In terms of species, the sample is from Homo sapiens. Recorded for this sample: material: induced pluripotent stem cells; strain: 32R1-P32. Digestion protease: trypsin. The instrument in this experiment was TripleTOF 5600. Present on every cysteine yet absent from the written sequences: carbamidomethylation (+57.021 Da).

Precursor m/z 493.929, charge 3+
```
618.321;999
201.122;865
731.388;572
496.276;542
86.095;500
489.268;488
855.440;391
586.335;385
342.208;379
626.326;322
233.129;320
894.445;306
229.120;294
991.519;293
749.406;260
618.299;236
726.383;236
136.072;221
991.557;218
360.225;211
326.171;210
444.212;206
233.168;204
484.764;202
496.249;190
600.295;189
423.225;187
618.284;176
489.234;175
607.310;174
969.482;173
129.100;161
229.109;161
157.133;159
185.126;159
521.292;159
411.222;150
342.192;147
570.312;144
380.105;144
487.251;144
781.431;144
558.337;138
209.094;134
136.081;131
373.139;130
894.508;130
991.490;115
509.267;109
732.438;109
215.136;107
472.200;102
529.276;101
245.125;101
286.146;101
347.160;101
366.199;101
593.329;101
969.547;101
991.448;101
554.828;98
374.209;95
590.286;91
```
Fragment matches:
* 360.225 = y3
* 618.299 = y5
* 731.388 = y6
* 366.199 = y6 2+
* 894.445 = y7
* 496.249 = y8 2+
* 626.326 = y10 2+
* 229.120 = b2
* 342.208 = b3
* 489.268 = b4
* 586.335 = b5
* 991.519 = b8
* 129.100 = y1-H2O
* 600.295 = y5-H2O
* 487.251 = y8-H2O 2+
* 201.122 = a2
* 374.209 = internal PYI
* 472.200 = internal EENV
* 86.095 = imm L/I
Candidate: DILFPYIEENVK
Assignment confidence: 99%
Modified residues: none | Molecular formula: C70H106N14O21 | Calculated monoisotopic mass: 1478.7657 Da | Cleavages seen: 8 of 11 | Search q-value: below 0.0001 | Protein match: Enolase-phosphatase E1 (ENOPH1, Q9UHY7) | Location: 29-40 | Protein's organism: Homo sapiens